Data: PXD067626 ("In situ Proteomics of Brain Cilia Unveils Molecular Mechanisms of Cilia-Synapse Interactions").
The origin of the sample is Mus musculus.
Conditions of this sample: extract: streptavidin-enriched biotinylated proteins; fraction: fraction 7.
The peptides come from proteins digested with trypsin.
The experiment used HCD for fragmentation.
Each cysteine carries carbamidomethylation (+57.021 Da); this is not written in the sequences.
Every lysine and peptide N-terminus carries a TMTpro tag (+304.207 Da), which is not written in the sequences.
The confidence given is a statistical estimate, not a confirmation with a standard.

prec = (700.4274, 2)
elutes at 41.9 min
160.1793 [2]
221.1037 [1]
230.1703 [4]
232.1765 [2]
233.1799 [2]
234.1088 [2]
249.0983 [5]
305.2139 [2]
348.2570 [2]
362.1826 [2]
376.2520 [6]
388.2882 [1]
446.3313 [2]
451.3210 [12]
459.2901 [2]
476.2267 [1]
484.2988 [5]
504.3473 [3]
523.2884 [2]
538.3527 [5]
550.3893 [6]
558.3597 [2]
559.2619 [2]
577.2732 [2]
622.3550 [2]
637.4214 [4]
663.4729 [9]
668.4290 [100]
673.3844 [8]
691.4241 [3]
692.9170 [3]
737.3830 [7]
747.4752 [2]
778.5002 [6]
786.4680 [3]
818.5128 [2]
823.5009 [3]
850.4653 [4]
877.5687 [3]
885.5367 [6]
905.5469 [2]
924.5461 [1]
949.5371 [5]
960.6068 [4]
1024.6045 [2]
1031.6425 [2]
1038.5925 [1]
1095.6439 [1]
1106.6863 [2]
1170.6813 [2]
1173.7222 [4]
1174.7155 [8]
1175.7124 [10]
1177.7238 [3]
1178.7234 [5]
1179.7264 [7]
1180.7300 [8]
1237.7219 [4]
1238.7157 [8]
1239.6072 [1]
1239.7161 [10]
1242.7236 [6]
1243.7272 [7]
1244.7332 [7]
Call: AM[+15.9949]VDIVK (secure, 99%)
Modifications: oxidation on M2
Calculated mass: 1398.8402 Da
Precursor mass error: +0.1 ppm
Bonds covered: 6 of 6
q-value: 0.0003
Precursor neutral mass: 1398.840 Da
Ion assignments:
- cleaved tag, 305.2139
- a1, 348.2570
- b1, 376.2520
- y1, 451.3210
- b2-CH4SO, 459.2901
- b2, 523.2884
- y2, 550.3893
- b3-CH4SO, 558.3597
- b3, 622.3550
- y3, 663.4729
- parent-CH4SO²⁺, 668.4290
- b4-CH4SO, 673.3844
- parent-H2O²⁺, 691.4241
- b4, 737.3830
- y4, 778.5002
- b5-CH4SO, 786.4680
- b5, 850.4653
- y5, 877.5687
- b6-CH4SO, 885.5367
- b6, 949.5371
- y6-CH4SO, 960.6068
- y6, 1024.6045